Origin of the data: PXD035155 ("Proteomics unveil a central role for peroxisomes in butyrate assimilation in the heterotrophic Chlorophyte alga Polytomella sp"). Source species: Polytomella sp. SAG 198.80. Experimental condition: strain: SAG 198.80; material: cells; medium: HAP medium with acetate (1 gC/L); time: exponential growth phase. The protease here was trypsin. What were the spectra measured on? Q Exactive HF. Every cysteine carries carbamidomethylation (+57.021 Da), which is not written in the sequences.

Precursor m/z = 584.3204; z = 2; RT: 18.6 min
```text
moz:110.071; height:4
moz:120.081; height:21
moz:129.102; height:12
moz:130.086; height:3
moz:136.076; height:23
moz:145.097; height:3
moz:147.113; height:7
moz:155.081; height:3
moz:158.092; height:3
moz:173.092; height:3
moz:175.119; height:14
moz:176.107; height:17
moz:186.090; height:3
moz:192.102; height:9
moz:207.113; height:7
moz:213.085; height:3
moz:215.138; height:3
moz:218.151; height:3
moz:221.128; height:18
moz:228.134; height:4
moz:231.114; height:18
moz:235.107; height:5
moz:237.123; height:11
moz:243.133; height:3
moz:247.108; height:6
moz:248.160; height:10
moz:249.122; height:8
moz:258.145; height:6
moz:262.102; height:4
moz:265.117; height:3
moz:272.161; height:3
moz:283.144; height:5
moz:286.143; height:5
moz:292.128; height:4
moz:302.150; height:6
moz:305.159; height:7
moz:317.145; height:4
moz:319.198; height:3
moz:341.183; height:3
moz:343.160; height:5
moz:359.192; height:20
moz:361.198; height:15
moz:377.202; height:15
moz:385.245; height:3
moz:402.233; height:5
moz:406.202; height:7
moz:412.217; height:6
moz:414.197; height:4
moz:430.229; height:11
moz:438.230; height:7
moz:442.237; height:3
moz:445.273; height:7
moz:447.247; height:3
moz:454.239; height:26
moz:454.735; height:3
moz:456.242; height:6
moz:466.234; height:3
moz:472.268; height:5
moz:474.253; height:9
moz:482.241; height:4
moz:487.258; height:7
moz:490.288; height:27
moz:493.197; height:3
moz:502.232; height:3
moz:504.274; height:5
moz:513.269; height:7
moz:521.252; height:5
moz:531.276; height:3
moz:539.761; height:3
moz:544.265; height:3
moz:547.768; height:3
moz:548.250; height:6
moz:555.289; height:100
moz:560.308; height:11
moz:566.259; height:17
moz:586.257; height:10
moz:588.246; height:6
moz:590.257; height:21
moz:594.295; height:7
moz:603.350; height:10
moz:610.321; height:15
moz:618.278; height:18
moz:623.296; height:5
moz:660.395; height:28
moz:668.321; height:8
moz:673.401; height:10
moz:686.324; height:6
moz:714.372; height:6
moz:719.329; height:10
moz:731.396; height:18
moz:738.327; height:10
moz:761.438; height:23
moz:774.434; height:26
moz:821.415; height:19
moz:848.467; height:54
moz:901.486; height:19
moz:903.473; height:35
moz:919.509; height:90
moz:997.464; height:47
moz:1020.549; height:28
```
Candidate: FTASTGIIETK
Posterior probability: 99%
Chemical formula: C52H86N12O18; Calculated mass: 1166.6183 Da; Precursor error: +6.8 ppm; Bonds covered: 9 of 10; Neutral mass: 1166.626 Da; Residues whose order the peaks leave open: G6-I7
Peak annotations:
- 120.08: imm(F)
- 129.10: y1-H2O
- 130.09: y1-NH3
- 147.11: y1
- 221.13: a2
- 231.11: b2-H2O
- 248.16: y2
- 249.12: b2
- 272.16: TGI internal
- 302.15: b3-H2O
- 317.15: ASTG internal
- 359.19: y3-H2O
- 377.20: y3
- 385.25: TGII internal
- 490.29: y4
- 660.40: y6
- 761.44: y7
- 848.47: y8
- 919.51: y9
- 1020.55: y10